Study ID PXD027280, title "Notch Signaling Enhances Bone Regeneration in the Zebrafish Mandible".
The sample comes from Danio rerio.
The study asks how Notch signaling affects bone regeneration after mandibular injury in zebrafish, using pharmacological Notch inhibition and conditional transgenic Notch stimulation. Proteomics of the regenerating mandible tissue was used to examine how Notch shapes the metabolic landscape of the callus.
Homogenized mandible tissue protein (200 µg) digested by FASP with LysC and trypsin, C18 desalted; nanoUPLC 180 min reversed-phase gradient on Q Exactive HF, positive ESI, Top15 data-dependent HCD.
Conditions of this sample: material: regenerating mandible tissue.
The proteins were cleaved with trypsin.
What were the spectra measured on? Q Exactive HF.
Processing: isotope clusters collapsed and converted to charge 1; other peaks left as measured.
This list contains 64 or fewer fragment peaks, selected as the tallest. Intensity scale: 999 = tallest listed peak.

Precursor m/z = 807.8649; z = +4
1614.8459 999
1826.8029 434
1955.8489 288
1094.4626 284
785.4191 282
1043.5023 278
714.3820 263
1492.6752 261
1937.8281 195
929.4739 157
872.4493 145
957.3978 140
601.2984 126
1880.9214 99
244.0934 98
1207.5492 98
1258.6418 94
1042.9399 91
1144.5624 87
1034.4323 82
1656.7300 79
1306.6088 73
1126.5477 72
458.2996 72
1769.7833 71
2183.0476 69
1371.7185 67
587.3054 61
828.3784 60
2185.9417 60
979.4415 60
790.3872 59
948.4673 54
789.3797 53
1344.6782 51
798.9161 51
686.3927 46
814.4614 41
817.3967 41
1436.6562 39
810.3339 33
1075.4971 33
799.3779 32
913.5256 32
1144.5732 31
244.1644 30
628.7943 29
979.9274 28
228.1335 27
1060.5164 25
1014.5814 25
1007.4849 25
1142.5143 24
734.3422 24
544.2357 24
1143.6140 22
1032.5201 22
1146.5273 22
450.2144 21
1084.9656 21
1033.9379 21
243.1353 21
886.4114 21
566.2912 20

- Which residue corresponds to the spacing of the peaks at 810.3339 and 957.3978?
  Subtraction gives 147.0639, which matches the residue mass of phenylalanine (F) (147.0684).

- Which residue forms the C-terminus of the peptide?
  Lysine, symbol K.

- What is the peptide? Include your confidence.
  TDREVIASGNTEEGNYGEVIHFEC(+57.02)ASSEK, probability 0.99

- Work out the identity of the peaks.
  450.2144 (y4), 810.3339 (y7), 957.3978 (y8), 1094.4626 (y9), 1207.5492 (y10), 1306.6088 (y11), 1492.6752 (y13), 828.3784 (y14^2), 1769.7833 (y15), 1826.8029 (y16), 1955.8489 (y17), 1042.9399 (y18^2), 2185.9417 (y19), 601.2984 (b5), 714.3820 (b6), 785.4191 (b7), 872.4493 (b8), 929.4739 (b9), 1043.5023 (b10), 1144.5624 (b11), 1937.8281 (y17-18), 1033.9379 (y18-18^2), 1034.4323 (y18-17^2), 1084.9656 (y19-17^2), 1126.5477 (b11-18), 628.7943 (b12-17^2)

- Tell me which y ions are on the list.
  y4, y7, y8, y9, y10, y11, y13, y14, y15, y16, y17, y18 and y19.